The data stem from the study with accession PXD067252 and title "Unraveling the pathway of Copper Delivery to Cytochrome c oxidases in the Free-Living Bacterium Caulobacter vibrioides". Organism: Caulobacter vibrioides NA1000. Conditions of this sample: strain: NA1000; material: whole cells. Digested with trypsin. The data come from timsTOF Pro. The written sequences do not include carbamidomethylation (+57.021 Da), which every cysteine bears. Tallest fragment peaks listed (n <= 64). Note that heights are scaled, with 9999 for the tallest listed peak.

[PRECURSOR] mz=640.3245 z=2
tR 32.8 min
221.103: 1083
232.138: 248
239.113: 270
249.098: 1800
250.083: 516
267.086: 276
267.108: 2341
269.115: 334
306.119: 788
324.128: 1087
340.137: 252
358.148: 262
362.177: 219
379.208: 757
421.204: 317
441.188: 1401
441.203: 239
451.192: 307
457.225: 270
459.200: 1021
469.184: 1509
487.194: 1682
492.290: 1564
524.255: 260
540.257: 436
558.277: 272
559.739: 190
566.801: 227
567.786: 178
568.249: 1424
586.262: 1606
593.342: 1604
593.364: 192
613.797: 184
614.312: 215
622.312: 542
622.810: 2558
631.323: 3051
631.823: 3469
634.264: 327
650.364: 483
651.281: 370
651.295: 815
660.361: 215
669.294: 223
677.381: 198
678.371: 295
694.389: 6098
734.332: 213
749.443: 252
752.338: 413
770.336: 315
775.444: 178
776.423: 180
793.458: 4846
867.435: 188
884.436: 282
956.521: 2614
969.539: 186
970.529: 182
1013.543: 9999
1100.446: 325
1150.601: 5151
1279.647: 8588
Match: EHGYVTTIFGR
Probability: 0.99
Mods: none
Formula: C58H86N16O17
Theoretical neutral mass: 1278.6357 Da
Mass error: -1.0 ppm
Share of listed intensity explained: 80%
Bonds covered: 9 of 10
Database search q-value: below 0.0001
Protein's organism: Caulobacter vibrioides
Neutral mass: 1278.634 Da
Ion assignments:
ion	m/z
y2	232.14
y3	379.21
y4	492.29
y5	593.34
y6	694.39
y7	793.46
y8	956.52
y9	1013.54
y10	1150.60
b2	267.11
b3	324.13
b4	487.19
b5	586.26
y7-18	775.44
y10-18^2	566.80
b2-18	249.10
b3-18	306.12
b4-18	469.18
b5-18	568.25
b6-18	669.29
a2	239.11
a4	459.20
precursor-18^2	631.32
precursor	1279.65
precursor-18^2+i	631.82